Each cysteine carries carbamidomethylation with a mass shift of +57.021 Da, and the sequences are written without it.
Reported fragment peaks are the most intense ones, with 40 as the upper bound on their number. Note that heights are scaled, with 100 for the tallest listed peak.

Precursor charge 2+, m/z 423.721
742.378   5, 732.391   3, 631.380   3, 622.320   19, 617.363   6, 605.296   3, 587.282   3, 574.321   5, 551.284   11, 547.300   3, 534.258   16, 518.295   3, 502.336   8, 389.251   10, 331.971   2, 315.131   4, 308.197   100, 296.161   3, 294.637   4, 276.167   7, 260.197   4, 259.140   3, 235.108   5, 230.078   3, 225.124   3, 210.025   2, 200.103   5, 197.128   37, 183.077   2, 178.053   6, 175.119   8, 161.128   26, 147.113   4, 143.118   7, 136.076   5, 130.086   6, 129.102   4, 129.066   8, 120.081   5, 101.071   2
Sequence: NDDLLTR
Chance of being right: 90%
Modifications: none; Calculated monoisotopic mass: 845.4243 Da; Explained intensity: 13%; Cleavages seen: 6 of 6; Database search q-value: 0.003; Protein: RIKEN cDNA 1700013H16 gene (1700013H16Rik, Q9DAC5); Protein positions: 259-265; Protein's organism: Mus musculus; Measured neutral mass: 845.427 Da
Peak annotations: [(175.12, "y1"), (276.17, "y2"), (389.25, "y3"), (502.34, "y4"), (617.36, "y5"), (732.39, "y6"), (230.08, "b2"), (259.14, "y2-NH3")]

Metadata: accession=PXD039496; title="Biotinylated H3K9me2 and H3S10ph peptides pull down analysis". Material from Mus musculus was analysed. The digest was prepared with trypsin. MS used: Orbitrap Fusion Lumos. These are deconvoluted peaks, so an ion of higher charge, the precursor included, can appear at its 1+ m/z.